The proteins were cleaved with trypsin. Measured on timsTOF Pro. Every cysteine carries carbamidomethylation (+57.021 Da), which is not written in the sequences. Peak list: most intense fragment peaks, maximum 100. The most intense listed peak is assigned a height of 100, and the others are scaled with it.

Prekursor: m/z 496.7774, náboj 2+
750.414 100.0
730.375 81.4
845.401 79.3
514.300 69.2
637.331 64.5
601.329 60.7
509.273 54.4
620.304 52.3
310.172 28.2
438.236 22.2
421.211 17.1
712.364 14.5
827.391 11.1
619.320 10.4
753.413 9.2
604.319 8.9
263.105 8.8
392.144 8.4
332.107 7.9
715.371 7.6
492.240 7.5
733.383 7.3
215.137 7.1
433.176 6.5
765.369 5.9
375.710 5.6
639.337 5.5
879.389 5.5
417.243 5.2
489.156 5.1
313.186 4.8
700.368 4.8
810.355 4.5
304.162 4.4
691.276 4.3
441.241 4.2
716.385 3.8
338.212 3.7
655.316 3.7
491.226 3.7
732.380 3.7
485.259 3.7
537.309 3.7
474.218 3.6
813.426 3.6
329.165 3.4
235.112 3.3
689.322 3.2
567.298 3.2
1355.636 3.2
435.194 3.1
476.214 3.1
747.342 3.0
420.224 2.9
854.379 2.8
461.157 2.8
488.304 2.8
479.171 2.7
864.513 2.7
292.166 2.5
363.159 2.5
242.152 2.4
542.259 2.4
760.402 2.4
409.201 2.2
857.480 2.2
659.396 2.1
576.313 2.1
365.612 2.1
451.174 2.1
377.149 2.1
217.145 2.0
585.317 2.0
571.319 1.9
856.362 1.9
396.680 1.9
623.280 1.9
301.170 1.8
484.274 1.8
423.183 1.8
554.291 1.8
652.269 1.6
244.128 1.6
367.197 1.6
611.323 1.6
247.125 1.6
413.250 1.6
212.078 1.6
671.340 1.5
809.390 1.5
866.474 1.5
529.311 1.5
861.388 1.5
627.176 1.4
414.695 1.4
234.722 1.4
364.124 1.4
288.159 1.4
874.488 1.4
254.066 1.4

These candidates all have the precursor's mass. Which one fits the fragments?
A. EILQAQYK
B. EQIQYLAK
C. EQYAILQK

(A)

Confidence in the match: very strong
Peak annotations: 215.14 [a2], 292.17 [y2-H2O], 310.17 [y2], 313.19 [int LQA], 338.21 [b3-H2O], 367.20 [y6-NH3^2], 375.71 [y6^2], 420.22 [y3-H2O], 421.21 [y3-NH3], 438.24 [y3], 484.27 [b4], 491.23 [int QAQY], 492.24 [y4-NH3], 509.27 [y4], 537.31 [b5-H2O], 620.30 [y5-NH3], 637.33 [y5], 733.38 [y6-NH3], 750.41 [y6]